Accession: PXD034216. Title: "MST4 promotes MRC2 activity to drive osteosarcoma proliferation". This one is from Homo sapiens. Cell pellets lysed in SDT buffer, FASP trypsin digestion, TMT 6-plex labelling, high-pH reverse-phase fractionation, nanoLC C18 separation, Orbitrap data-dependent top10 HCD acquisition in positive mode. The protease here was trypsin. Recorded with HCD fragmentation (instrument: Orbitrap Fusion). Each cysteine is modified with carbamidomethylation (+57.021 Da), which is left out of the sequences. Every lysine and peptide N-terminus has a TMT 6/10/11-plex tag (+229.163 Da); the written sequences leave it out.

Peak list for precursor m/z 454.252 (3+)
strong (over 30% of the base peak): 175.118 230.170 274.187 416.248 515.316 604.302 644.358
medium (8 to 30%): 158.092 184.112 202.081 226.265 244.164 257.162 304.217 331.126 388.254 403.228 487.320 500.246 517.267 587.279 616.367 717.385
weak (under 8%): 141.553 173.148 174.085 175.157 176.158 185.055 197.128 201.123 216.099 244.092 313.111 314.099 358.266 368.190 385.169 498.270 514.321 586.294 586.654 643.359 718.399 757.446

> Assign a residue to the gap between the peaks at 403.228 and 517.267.
Spacing 114.039 -> asparagine (N), residue mass 114.043.

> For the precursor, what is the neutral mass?
The value is 1359.734 Da, the product of (m/z − 1.00728) and 3.

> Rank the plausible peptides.
  WVEISNEVR (prob. 99%)

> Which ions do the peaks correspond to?
158.09 -> y1-NH3+, 174.09 -> SN-CO internal, 175.12 -> y1+, 201.12 -> IS internal, 202.08 -> SN internal, 216.10 -> NE-CO internal, 230.17 -> tag ion, 244.09 -> NE internal, 257.16 -> y2-NH3+, 274.19 -> y2+, 313.11 -> SNE-H2O internal, 331.13 -> SNE internal, 388.25 -> a1+, 403.23 -> y3+, 416.25 -> b1+, 487.32 -> a2+, 500.25 -> y4-NH3+, 515.32 -> b2+, 517.27 -> y4+, 586.29 -> y5-H2O+, 587.28 -> y5-NH3+, 604.30 -> y5+, 616.37 -> a3+, 644.36 -> b3+, 717.39 -> y6+, 757.45 -> b4+

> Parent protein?
Nucleolar transcription factor 1 (UBTF, P17480), residues 72 to 80.

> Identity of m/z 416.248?
The ion b1+ gives the peak at m/z 416.248; it corresponds to the first residue (W), charge 1+.

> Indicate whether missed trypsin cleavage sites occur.
None present.